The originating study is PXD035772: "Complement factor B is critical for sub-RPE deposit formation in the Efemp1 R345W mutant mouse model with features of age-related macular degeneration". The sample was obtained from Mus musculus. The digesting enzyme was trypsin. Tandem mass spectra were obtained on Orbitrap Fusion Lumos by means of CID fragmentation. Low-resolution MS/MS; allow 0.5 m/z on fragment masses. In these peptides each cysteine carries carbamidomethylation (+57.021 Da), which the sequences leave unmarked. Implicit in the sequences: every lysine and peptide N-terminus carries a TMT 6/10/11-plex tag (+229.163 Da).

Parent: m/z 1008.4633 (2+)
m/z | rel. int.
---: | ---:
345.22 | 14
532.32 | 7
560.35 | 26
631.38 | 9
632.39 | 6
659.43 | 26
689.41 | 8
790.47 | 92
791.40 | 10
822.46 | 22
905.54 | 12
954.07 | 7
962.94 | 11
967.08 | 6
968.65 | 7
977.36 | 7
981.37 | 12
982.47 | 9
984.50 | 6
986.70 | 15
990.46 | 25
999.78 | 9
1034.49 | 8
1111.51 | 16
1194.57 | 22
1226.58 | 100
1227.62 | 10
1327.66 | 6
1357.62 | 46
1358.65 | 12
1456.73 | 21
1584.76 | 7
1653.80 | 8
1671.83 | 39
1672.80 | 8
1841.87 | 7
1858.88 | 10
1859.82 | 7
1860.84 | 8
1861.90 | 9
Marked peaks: 345.22 (b1 or y3); 532.32 (a3); 560.35 (b3); 631.38 (a4); 632.39 (y6); 659.43 (b4); 689.41 (y7); 790.47 (y8); 791.40 (y8 13C); 822.46 (b5); 905.54 (y9); 982.47 (b6); 999.78 (precursor-18(2+)); 1034.49 (y10); 1111.51 (b7); 1194.57 (y11); 1226.58 (b8); 1227.62 (b8 13C); 1327.66 (b9); 1357.62 (y12); 1358.65 (y12 13C); 1456.73 (y13); 1584.76 (y14); 1671.83 (y15); 1672.80 (y15 13C); 1841.87 (b15)
Matches:
  DSQVYCEDTGGTEAVR [0.99]
Chemical formula: C79[13C]4H131N22[15N]O33S
Calculated monoisotopic mass: 2014.9105 Da
Error: +0.8 ppm
Explained intensity: 80%
Bonds covered: 11 of 15
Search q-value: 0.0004
Protein: Non-lysosomal glucosylceramidase (Gba2, Q69ZF3)
Precursor neutral mass: 2014.912 Da
Order not shown by the fragments: G11-V15